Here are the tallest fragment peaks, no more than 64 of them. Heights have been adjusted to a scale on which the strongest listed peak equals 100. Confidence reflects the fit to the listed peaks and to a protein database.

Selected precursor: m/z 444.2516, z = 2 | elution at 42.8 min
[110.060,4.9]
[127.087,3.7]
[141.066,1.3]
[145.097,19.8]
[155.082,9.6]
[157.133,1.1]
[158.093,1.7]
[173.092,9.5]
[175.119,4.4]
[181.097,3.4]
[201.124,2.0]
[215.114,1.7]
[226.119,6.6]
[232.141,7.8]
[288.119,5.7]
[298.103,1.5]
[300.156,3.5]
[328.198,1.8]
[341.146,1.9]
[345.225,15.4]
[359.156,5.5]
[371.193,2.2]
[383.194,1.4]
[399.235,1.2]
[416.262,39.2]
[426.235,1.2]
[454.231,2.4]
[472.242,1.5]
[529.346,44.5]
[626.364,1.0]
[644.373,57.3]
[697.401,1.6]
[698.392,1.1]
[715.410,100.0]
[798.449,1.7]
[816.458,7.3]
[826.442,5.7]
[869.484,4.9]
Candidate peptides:
1. ATADLALGR, probability 99%
PTMs: none; Formula: C37H66N12O13; Mass error: +1.6 ppm; Organism: Homo sapiens; Order not shown by the fragments: none
Identified fragments: 145.097 = a2 | 155.082 = b2-H2O | 158.093 = y1-NH3 | 173.092 = b2 | 175.119 = y1 | 215.114 = y2-NH3 | 226.119 = b3-H2O | 232.141 = y2 | 288.119 = int TAD | 300.156 = int ADL | 328.198 = y3-NH3 | 341.146 = b4-H2O | 345.225 = y3 | 359.156 = b4 | 371.193 = int ADLA | 399.235 = y4-NH3 | 416.262 = y4 | 454.231 = b5-H2O | 472.242 = b5 | 529.346 = y5 | 626.364 = y6-H2O | 644.373 = y6 | 697.401 = y7-H2O | 715.410 = y7 | 798.449 = y8-H2O | 816.458 = y8

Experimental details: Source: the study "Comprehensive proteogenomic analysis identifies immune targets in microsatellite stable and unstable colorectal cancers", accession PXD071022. Sampled organism(s): Homo sapiens. Sample conditions: material: primary tumor tissue (colon); clinical group: colorectal adenocarcinoma; extract: HLA class I peptides (W6/32 immunoprecipitation). Data were acquired on peptides that had not been treated with a protease. Acquisition was done on Orbitrap Ascend.